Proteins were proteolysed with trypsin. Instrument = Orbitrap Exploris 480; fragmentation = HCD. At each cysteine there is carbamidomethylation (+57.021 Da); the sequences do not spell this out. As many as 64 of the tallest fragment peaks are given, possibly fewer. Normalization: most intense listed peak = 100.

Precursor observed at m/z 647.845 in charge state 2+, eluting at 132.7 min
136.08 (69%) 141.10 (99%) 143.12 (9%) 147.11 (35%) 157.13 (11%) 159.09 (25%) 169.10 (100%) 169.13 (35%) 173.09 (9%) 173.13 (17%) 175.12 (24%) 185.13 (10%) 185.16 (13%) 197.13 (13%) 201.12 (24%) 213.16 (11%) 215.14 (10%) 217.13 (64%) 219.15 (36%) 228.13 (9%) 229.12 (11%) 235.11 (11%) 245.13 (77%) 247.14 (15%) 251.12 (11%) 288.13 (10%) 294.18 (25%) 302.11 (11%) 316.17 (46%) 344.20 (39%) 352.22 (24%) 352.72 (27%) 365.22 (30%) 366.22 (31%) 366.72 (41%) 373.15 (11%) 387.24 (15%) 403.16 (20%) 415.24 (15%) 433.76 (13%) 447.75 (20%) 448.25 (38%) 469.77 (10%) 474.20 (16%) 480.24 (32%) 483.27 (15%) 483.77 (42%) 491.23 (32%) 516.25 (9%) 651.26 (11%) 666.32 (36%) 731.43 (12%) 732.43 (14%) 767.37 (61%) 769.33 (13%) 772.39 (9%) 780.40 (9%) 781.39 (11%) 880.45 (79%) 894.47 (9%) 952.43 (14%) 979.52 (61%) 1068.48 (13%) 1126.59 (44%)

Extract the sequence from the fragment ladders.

The precursor's neutral mass is 1293.675 Da, given m/z 647.845 and charge 2+.

For the y series, read from the C-terminus and start from water plus a proton (19.018):
y1 147.11: +128.09 = K
y2 294.18: +147.07 = F
y3 365.22: +71.04 = A
y4 480.24: +115.02 = D
y5 666.32: +186.08 = W
y6 767.37: +101.05 = T
y7 880.45: +113.08 = L/I
y8 979.52: +99.07 = V
y9 1126.59: +147.07 = F
MH+ minus the last y ion: 168.09 = perhaps A + P (order unknown)

The b-ion series, read from the N-terminus, with a start of 1.007 (one proton):
b2 169.10: +168.09 = perhaps A + P (order unknown)
b3 316.17: +147.07 = F
b4 415.24: +99.07 = V

Result: (168.09 Da)FVLTWDAFK, incomplete where a mass is shown. I and L are not distinguished.

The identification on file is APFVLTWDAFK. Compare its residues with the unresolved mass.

The gap of 168.09 is AP, calculated 168.090.
Total: 1293.676 Da calculated, 1293.675 Da from the precursor.

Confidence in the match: secure, 99%
Annotated peaks: 141.10 is a2, 147.11 is y1, 159.09 is imm(W), 169.10 is b2, 185.16 is int. VL-CO, 197.13 is int. LT-H2O, 213.16 is int. VL, 215.14 is int. LT, 217.13 is int. PF-CO, 219.15 is int. FV-CO, 245.13 is int. PF, 247.14 is int. FV, 288.13 is int. TW, 294.18 is y2, 302.11 is int. WD, 316.17 is b3, 344.20 is int. PFV, 365.22 is y3, 373.15 is int. WDA, 387.24 is a4, 403.16 is int. TWD, 415.24 is b4, 474.20 is int. TWDA, 480.24 is y4, 516.25 is int. LTWD, 666.32 is y5, 767.37 is y6, 880.45 is y7, 979.52 is y8, 1126.59 is y9